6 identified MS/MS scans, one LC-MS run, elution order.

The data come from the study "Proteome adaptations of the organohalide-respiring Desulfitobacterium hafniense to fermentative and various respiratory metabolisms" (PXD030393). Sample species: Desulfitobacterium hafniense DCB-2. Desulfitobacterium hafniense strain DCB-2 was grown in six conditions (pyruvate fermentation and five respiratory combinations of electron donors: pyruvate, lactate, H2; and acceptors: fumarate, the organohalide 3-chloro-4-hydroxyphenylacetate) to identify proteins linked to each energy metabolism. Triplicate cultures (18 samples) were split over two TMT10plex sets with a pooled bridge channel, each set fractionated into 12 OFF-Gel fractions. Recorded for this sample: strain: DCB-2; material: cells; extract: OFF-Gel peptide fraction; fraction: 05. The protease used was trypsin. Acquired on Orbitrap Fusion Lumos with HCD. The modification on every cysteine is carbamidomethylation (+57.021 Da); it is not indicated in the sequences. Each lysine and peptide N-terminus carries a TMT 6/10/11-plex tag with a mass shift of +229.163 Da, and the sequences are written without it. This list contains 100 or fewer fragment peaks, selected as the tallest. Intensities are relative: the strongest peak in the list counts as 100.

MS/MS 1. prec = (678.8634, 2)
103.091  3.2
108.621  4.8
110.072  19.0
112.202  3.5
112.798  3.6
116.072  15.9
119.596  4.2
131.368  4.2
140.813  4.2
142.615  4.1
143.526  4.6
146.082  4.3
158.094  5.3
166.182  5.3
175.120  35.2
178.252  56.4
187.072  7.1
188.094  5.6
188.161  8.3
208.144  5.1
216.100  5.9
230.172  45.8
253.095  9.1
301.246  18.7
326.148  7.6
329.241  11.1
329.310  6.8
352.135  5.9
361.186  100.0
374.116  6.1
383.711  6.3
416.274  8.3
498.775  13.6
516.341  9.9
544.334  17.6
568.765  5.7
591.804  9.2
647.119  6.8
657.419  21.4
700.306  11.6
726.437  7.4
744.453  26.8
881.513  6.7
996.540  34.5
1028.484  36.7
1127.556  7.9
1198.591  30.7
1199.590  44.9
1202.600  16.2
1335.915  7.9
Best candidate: VSQLSHDGER
Probability correct: 0.99
Monoisotopic mass: 1355.6996 Da
Backbone bonds with an ion: 8 of 9
Protein match: Non-specific serine/threonine protein kinase (Dhaf_2499, B8FUB3)
What each peak is:
361.186: y(3)
230.172: intact tag
1028.484: y(9)
175.120: y(1)
996.540: b(7)
744.453: b(5)
657.419: b(4)
110.072: imm H
301.246: a(1)
544.334: b(3)
498.775: b(7)^2+
700.306: y(6)
329.241: b(1)
516.341: a(3)
591.804: b(9)^2+
253.095: HD internal
416.274: b(2)
726.437: b(5)-18
187.072: GE internal
881.513: b(6)
216.100: SQ internal
158.094: y(1)-17

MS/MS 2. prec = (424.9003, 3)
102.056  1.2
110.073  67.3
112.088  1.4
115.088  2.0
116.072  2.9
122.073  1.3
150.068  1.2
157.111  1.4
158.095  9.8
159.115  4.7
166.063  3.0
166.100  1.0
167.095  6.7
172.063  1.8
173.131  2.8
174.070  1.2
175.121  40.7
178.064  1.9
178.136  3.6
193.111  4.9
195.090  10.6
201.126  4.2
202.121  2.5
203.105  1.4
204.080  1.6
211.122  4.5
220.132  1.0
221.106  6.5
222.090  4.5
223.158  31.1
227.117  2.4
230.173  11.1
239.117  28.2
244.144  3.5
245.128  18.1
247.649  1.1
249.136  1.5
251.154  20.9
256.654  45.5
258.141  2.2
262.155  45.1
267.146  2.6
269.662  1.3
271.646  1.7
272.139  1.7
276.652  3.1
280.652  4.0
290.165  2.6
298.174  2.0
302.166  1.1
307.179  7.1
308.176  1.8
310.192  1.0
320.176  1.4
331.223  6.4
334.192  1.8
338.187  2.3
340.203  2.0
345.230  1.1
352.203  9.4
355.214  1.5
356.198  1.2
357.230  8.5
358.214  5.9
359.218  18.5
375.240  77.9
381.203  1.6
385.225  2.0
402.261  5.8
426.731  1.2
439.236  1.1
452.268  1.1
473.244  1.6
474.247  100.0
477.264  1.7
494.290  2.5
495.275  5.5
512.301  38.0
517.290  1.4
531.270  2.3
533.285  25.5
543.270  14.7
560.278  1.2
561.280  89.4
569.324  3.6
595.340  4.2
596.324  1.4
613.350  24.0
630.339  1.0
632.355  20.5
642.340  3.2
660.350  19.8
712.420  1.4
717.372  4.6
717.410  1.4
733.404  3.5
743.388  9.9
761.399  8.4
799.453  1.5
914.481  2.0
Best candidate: EDSVTHISR
Probability correct: 0.99
Monoisotopic mass: 1271.6673 Da
Backbone bonds with an ion: 8 of 8
Protein match: Putative signal transduction protein with CBS and DRTGG domains (Dhaf_2409, B8FTK3)
What each peak is:
474.247: b(2)
561.280: b(3)
375.240: y(3)
110.073: imm H
256.654: y(4)^2+
262.155: y(2)
175.121: y(1)
512.301: y(4)
223.158: HI-28 internal
239.117: TH internal
533.285: a(3)
613.350: y(5)
251.154: HI internal
632.355: a(4)
660.350: b(4)
359.218: b(1)
245.128: y(2)-17
543.270: b(3)-18
230.173: intact tag
743.388: b(5)-18
158.095: y(1)-17
352.203: THI internal
357.230: y(3)-18
761.399: b(5)
307.179: y(5)^2+
221.106: TH-18 internal
331.223: a(1)
358.214: y(3)-17
495.275: y(4)-17
211.122: TH-28 internal
201.126: VT internal
595.340: y(5)-18
244.144: y(2)-18
733.404: a(5)
642.340: b(4)-18
173.131: VT-28 internal
494.290: y(4)-18
338.187: VTH internal
298.174: y(5)-18^2+
914.481: y(8)
334.192: THI-18 internal
799.453: y(7)
712.420: y(6)
596.324: y(5)-17
320.176: VTH-18 internal
112.088: imm R-17
157.111: y(1)-18
102.056: imm E
439.236: THIS internal
247.649: y(4)-18^2+

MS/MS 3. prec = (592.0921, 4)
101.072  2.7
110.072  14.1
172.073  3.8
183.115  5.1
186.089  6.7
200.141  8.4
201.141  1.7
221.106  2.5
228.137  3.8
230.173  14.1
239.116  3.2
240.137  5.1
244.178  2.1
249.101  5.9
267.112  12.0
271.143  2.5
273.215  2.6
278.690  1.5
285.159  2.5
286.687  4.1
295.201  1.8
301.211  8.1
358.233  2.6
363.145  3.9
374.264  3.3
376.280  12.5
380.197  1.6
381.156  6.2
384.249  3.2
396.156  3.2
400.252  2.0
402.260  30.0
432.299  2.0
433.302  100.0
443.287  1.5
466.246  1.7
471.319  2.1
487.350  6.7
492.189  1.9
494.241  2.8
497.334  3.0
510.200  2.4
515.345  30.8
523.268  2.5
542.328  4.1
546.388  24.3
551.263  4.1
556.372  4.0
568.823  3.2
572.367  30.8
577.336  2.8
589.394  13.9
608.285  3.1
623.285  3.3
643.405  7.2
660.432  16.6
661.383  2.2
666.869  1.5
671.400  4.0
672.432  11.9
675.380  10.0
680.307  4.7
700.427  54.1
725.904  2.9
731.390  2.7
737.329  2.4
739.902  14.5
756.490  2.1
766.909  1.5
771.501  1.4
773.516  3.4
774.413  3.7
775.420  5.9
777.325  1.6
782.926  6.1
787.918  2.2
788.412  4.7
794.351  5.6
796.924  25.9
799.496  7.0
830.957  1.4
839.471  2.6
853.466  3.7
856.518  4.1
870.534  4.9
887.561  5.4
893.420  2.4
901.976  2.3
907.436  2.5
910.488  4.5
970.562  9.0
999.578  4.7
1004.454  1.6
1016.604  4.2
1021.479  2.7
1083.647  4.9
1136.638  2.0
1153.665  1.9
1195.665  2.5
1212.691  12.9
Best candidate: ATIGQVGNLEHENINIGK
Probability correct: 0.99
Monoisotopic mass: 2364.3167 Da
Backbone bonds with an ion: 17 of 17
Protein match: Large ribosomal subunit protein uL2 (rplB, B8G1W9)
What each peak is:
433.302: y(2)
700.427: b(5)
515.345: b(3)
572.367: b(4)
402.260: b(2)
796.924: b(13)^2+
546.388: y(3)
660.432: y(4)
739.902: b(12)^2+
230.173: intact tag
110.072: imm H
1212.691: b(10)
376.280: y(1)
267.112: EH internal
672.432: a(5)
675.380: b(11)^2+
970.562: b(8)
200.141: QV-28 internal
301.211: b(1)
643.405: y(4)-17
799.496: b(6)
186.089: GQ internal
487.350: a(3)
381.156: HEN internal
249.101: EH-18 internal
775.420: y(12)-17^2+
887.561: y(6)
1083.647: b(9)
870.534: y(6)-17
788.412: b(13)-17^2+
999.578: y(7)-17
910.488: b(15)^2+
1016.604: y(7)
856.518: b(7)
363.145: HEN-18 internal
172.073: GN internal
228.137: QV internal
853.466: b(14)^2+
773.516: y(5)
374.264: a(2)
384.249: b(2)-18
239.116: EH-28 internal
568.823: y(8)-17^2+
396.156: EHE internal
497.334: b(3)-18
494.241: NLEH internal
577.336: y(8)^2+
101.072: imm Q
731.390: b(12)-17^2+
273.215: a(1)
271.143: VGN internal
285.159: GQV internal
1195.665: b(10)-17
510.200: EHEN internal
901.976: b(15)-17^2+
787.918: b(13)-18^2+
756.490: y(5)-17
1136.638: y(8)-17
1153.665: y(8)
380.197: LEH internal
666.869: b(11)-17^2+
771.501: a(6)

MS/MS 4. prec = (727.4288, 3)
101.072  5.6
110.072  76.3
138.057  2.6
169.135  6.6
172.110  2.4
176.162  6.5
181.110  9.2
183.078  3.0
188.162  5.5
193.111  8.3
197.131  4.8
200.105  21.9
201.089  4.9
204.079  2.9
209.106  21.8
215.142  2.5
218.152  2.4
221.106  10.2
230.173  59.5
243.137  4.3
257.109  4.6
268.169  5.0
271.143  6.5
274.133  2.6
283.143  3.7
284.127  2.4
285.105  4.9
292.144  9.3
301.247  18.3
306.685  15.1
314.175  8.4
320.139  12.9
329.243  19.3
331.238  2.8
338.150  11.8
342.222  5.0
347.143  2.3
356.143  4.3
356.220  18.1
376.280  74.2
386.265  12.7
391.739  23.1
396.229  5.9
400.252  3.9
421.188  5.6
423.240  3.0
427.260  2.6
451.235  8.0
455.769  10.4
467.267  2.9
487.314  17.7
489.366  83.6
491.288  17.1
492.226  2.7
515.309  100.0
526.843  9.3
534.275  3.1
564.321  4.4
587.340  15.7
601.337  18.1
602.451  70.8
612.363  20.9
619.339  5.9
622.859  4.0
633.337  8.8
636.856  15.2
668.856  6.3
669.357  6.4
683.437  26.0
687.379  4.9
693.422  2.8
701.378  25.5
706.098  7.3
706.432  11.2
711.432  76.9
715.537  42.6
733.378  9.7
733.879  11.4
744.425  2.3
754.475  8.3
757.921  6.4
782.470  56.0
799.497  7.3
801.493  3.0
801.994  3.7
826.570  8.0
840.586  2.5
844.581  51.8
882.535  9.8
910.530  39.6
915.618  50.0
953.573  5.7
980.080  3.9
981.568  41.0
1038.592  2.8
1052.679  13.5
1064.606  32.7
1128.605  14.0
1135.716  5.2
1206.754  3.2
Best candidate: VGEPVAQAM[Oxidation]HAEIILK
Probability correct: 0.99
Monoisotopic mass: 2179.2441 Da
Backbone bonds with an ion: 15 of 15
Protein match: YlqD protein (Dhaf_0715, B8FVZ3)
What each peak is:
515.309: b(3)
489.366: y(2)
711.432: b(5)
110.072: imm H
376.280: y(1)
602.451: y(3)
230.173: intact tag
782.470: b(6)
844.581: y(5)
915.618: y(6)
715.537: y(4)
981.568: b(8)
910.530: b(7)
1064.606: b(9)-64
683.437: a(5)
200.105: AQ internal
209.106: HA internal
612.363: b(4)
329.243: b(1)
301.247: a(1)
356.220: EII internal
487.314: a(3)
1128.605: b(9)
1052.679: y(7)
320.139: HAE-18 internal
386.265: b(2)
338.150: HAE internal
733.879: b(12)^2+ 13C
706.432: precursor-64^3+ 13C
882.535: a(7)
733.378: b(12)^2+
526.843: y(7)^2+
181.110: HA-28 internal
633.337: b(10)^2+
314.175: AEI internal
754.475: a(6)
451.235: HAEI internal
826.570: y(5)-18
706.098: precursor-64^3+
169.135: PV-28 internal
271.143: AQA internal
669.357: b(11)^2+ 13C
668.856: b(11)^2+
396.229: PVAQ internal
953.573: a(8)
101.072: imm Q
1135.716: y(8)-64
268.169: PVA internal
201.089: AE internal
285.105: M[Oxidation]H internal
197.131: PV internal
257.109: M[Oxidation]H-28 internal
356.143: AM[Oxidation]H internal
243.137: EI internal
1206.754: y(9)-64
183.078: AE-18 internal
467.267: PVAQA internal
693.422: b(5)-18
427.260: AEII internal
215.142: EI-28 internal
172.110: AQ-28 internal
284.127: GEP internal
347.143: QAM[Oxidation] internal

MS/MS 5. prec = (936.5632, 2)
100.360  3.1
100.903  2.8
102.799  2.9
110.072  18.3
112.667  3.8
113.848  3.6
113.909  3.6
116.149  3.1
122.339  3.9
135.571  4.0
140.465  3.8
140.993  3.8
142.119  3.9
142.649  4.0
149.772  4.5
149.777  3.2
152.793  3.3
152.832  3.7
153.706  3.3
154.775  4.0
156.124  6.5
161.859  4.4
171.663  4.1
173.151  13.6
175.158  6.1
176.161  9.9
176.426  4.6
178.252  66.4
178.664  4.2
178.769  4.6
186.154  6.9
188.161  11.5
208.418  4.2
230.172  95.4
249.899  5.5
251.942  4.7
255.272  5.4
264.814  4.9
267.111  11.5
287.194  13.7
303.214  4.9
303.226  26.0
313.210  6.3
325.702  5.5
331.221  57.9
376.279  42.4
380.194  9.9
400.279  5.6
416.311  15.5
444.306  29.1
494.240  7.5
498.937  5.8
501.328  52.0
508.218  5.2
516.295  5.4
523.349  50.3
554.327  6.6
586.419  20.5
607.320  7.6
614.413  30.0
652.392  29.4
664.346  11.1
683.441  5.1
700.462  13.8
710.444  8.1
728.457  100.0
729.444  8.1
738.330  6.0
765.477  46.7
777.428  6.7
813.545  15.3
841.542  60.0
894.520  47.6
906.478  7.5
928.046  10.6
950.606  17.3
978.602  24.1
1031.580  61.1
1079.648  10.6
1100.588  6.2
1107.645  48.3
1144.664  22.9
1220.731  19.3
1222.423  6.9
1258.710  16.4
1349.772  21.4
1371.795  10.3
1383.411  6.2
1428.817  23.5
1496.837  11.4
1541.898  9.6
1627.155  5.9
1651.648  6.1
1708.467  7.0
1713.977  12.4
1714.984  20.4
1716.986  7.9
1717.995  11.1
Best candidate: TIGLNLHELEFK
Probability correct: 0.99
Monoisotopic mass: 1871.0922 Da
Backbone bonds with an ion: 11 of 11
Protein match: Hydantoinase/oxoprolinase (Dhaf_2734, B8FWE8)
What each peak is:
728.457: b(5)
230.172: intact tag
1031.580: y(6)
841.542: b(6)
331.221: b(1)
501.328: b(3)
523.349: y(2)
1107.645: b(8)
894.520: y(5)
765.477: y(4)
376.279: y(1)
614.413: b(4)
652.392: y(3)
444.306: b(2)
303.226: a(1)
978.602: b(7)
1428.817: y(10)
1144.664: y(7)
1349.772: b(10)
586.419: a(4)
1220.731: b(9)
110.072: imm H
950.606: a(7)
1258.710: y(8)
416.311: a(2)
813.545: a(6)
700.462: a(5)
267.111: HE internal
1496.837: b(11)
928.046: precursor-17^2+
1079.648: a(8)
1371.795: y(9)
380.194: LHE internal
1541.898: y(11)
710.444: b(5)-18
494.240: NLHE internal
554.327: b(8)^2+
516.295: y(6)^2+

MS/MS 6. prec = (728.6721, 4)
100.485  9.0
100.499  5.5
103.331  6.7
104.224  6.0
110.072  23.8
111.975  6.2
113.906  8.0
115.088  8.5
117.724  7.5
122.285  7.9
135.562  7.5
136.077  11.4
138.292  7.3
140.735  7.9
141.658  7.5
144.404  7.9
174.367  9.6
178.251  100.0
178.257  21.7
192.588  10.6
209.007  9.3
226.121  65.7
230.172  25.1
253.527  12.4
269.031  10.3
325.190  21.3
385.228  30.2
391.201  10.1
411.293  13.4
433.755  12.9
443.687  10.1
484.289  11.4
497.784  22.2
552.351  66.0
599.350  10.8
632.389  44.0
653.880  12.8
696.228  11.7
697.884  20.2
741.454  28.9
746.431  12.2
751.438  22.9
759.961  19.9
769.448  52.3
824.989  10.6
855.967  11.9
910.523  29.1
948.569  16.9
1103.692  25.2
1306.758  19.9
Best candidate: LTTSHPQVTAELVSDPADSKK
Probability correct: 0.90
Monoisotopic mass: 2910.6271 Da
Backbone bonds with an ion: 6 of 20
Protein match: Putative cell wall binding repeat 2-containing protein (Dhaf_4483, B8FWI6)
What each peak is:
552.351: y(6)^2+
769.448: b(5)
632.389: b(4)
385.228: b(5)^2+
741.454: a(5)
1103.692: y(6)
230.172: intact tag
110.072: imm H
751.438: b(5)-18
497.784: b(7)^2+
325.190: PQV internal
697.884: b(11)^2+
433.755: b(6)^2+